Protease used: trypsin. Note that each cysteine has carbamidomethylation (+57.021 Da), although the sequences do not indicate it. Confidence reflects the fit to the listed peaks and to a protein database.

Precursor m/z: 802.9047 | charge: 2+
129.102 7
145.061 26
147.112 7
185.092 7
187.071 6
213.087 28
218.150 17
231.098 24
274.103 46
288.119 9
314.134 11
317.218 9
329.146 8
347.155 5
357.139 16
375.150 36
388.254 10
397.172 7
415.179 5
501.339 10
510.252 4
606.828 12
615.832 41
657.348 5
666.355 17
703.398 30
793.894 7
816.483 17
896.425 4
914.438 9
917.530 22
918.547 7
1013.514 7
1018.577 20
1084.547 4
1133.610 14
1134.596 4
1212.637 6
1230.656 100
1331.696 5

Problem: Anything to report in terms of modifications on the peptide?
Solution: No reportable modification.

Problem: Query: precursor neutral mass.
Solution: It comes to 1603.795 Da, via (m/z − 1.00728) × 2.

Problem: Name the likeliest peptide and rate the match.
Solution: SGETPDTTISDLAVAK
Posterior probability: 99%

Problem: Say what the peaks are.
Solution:
- y12, 1230.66
- b3, 274.10
- y12^2, 615.83
- b4, 375.15
- y7, 703.40
- int. PD, 213.09
- b2, 145.06
- int. ET, 231.10
- y9, 917.53
- y10, 1018.58
- y2, 218.15
- y13^2, 666.36
- y8, 816.48
- b4-H2O, 357.14
- y11, 1133.61
- y12-H2O^2, 606.83
- int. TPD, 314.13
- y4, 388.25
- y5, 501.34
- y3, 317.22
- int. GET, 288.12
- int. PD-CO, 185.09
- y1-H2O, 129.10
- y1, 147.11
- p-H2O^2, 793.89
- y12-H2O, 1212.64
- int. GE, 187.07
- y13, 1331.70
- int. TPDT, 415.18
- y13-H2O^2, 657.35
- a4, 347.16

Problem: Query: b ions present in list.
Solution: b2, b3 and b4.

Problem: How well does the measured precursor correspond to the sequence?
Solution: Calculation gives m/z 802.9043, hence an error of +0.5 ppm.